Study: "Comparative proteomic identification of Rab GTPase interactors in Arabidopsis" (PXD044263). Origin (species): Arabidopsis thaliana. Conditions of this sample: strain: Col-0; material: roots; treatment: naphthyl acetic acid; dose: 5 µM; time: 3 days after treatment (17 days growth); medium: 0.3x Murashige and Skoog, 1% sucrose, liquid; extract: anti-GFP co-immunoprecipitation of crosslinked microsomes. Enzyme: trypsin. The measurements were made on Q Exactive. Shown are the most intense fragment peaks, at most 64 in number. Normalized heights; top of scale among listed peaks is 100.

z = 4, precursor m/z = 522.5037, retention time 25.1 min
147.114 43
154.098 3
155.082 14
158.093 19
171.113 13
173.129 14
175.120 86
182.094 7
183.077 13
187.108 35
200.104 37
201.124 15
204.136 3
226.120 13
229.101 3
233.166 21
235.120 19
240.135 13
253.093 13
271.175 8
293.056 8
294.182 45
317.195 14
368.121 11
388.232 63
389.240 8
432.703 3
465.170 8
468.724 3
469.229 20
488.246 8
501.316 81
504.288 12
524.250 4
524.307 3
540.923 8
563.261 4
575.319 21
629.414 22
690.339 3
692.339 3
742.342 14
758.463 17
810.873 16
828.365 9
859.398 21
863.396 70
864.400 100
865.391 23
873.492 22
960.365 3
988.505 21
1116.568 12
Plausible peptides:
#1 VAQAPHDDHQDDEKLAAAR | 99%
Modifications: none | Monoisotopic mass: 2085.9828 Da | Backbone bonds with an ion: 13 of 18 | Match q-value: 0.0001 | Protein match: Lysine histidine transporter 1 (LHT1, Q9FKS8) | Taxon: Arabidopsis thaliana | Observed mass: 2085.986 Da | Order not fixed by the main ion series: V1-A2, Q3-A4, D7-H9
Ions assigned: y1 = 175.12, y3 = 317.20, y4 = 388.23, y5 = 501.32, y6 = 629.41, y7 = 758.46, y8 = 873.49, y9 = 988.51, y10 = 1116.57, y13(2+) = 742.34, y14(2+) = 810.87, y14(3+) = 540.92, y15(2+) = 859.40, b2 = 171.11, y1-NH3 = 158.09, a3 = 271.18, internal AQ = 200.10, internal PH = 235.12, internal HD = 253.09, internal HDD = 368.12